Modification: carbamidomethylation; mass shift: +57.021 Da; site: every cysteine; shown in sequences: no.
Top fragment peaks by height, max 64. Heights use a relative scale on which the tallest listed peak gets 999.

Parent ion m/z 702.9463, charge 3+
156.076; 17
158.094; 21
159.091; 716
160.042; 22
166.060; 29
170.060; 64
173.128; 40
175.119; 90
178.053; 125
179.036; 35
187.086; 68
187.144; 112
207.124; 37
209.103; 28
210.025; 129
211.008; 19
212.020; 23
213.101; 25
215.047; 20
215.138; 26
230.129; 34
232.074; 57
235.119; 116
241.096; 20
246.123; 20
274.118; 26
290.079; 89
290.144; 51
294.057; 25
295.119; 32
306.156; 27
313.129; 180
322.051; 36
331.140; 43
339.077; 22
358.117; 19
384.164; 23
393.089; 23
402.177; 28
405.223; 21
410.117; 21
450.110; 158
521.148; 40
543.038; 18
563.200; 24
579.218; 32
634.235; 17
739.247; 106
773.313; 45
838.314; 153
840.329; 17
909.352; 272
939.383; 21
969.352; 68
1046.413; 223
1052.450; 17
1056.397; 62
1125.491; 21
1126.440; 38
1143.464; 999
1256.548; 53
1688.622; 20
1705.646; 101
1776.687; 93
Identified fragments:
y1-NH3 158.094
immonium W 159.091
y1 175.119
PH-CO internal 207.124
HA internal 209.103
AC internal 232.074
PH internal 235.119
SW-CO internal 246.123
SW internal 274.118
CQ(deam) internal 290.079
y2 290.144
PHA internal 306.156
b3-H2O 313.129
b3 331.140
b4-H2O 384.164
b4 402.177
PHAV internal 405.223
CCQ(deam) internal 450.110
ACCQ(deam) internal 521.148
y4 579.218
y5 739.247
y12++ 773.313
y6 838.314
y7 909.352
y8 1046.413
y9-NH3 1126.440
y9 1143.464
y10 1256.548
y13 1705.646
y14 1776.687
Rank 1: GSWACCQ(deam)LPHAVCCEDR
Assignment confidence: 0.99
Mods: deamidation on Q7
Elemental formula: C84H127N27O29S4
Theoretical neutral mass: 2105.8176 Da
Precursor mass error: -0.2 ppm
Bond coverage: 12 of 16
Neutral mass: 2105.817 Da
Order not fixed by the main ion series: G1-W3, C6-Q7, C14-E15

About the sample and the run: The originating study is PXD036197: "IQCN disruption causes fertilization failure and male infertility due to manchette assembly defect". The analysed material came from Mus musculus. Sample details: strain: C57BL/6J; material: testis; time: 8 weeks of age; extract: calmodulin immunoprecipitation eluate. Digestion of the proteins employed trypsin. Instrument used: Q Exactive HF. Peaks come from MaxQuant's processed lists, in which most multiply charged fragments are given as 1+.